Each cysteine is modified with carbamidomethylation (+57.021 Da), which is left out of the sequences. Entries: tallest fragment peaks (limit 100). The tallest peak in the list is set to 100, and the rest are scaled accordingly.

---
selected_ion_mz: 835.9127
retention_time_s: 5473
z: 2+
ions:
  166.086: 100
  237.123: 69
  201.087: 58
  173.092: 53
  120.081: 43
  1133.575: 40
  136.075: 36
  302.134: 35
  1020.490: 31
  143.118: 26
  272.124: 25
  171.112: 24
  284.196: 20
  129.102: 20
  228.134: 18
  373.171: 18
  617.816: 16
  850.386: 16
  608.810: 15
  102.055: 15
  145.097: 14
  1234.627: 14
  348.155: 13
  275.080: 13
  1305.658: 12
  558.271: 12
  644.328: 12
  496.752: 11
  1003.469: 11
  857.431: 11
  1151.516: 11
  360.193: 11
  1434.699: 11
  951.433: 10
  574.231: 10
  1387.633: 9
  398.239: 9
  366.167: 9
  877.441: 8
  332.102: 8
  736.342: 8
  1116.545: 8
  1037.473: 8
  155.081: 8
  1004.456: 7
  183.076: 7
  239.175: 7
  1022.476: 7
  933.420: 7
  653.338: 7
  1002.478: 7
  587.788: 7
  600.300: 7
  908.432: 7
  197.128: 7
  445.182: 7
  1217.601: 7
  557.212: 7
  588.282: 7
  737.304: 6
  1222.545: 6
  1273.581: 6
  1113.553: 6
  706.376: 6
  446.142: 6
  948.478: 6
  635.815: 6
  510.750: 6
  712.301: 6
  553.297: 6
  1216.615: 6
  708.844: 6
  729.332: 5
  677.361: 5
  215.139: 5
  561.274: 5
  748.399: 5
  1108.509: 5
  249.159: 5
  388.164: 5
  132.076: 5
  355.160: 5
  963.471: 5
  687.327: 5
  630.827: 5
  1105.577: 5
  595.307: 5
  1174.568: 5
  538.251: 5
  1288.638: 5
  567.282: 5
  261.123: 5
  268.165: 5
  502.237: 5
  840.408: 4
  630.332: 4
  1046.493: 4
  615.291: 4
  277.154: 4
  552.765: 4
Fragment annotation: {"imm E": 102.06, "imm F": 120.08, "imm Y": 136.08, "a2": 143.12, "internal-TA-CO": 145.10, "internal-TA-H2O": 155.08, "y1": 166.09, "b2": 171.11, "internal-TA": 173.09, "internal-AE-H2O": 183.08, "internal-LT-H2O": 197.13, "internal-AE": 201.09, "internal-LT": 215.14, "internal-IN": 228.13, "y2": 237.12, "internal-YL-CO": 249.16, "internal-AEA": 272.12, "internal-NC": 275.08, "internal-YL": 277.15, "b3": 284.20, "internal-TAE": 302.13, "internal-NCG": 332.10, "y3-H2O": 348.16, "y3": 366.17, "internal-TAEA": 373.17, "internal-INC": 388.16, "b4": 398.24, "internal-INCG": 445.18, "internal-NCGN": 446.14, "b9-NH3++": 502.24, "b9++": 510.75, "y5": 538.25, "b5": 558.27, "b11-H2O++": 608.81, "b6": 615.29, "b11++": 617.82, "b12-H2O++": 644.33, "b12++": 653.34, "b13-H2O++": 708.84, "b7-NH3": 712.30, "b7": 729.33, "b8-NH3": 840.41, "b8": 857.43, "b9-H2O": 1002.48, "b9-NH3": 1003.47, "b9": 1020.49, "a10": 1105.58, "y10": 1113.55, "b10-NH3": 1116.55, "b10": 1133.58, "b11-H2O": 1216.62, "b11-NH3": 1217.60, "b11": 1234.63, "y11": 1273.58, "b12-NH3": 1288.64, "b12": 1305.66, "y12": 1387.63, "b13": 1434.70}
Proposed peptides:
1. GLINCGNKYLTAEAF [secure]
PTMs: only the fixed ones | Molecular formula: C74H115N19O23S | Precursor error: -1.5 ppm | Intensity explained: 76% | Bonds covered: 13 of 14 | Measured neutral mass: 1669.811 Da | Stretches of unproven order: G1-L2

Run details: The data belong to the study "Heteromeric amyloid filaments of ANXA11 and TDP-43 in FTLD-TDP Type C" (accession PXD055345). Derived from Homo sapiens. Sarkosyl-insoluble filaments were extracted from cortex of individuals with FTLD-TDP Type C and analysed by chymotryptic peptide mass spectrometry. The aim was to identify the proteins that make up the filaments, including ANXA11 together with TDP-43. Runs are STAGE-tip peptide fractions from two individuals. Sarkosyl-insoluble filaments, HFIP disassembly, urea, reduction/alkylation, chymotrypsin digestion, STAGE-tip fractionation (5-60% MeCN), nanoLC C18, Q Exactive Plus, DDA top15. The protein sample was treated with chymotrypsin for digestion. The peptide ions were fragmented by HCD; the mass spectrometer was Q Exactive Plus.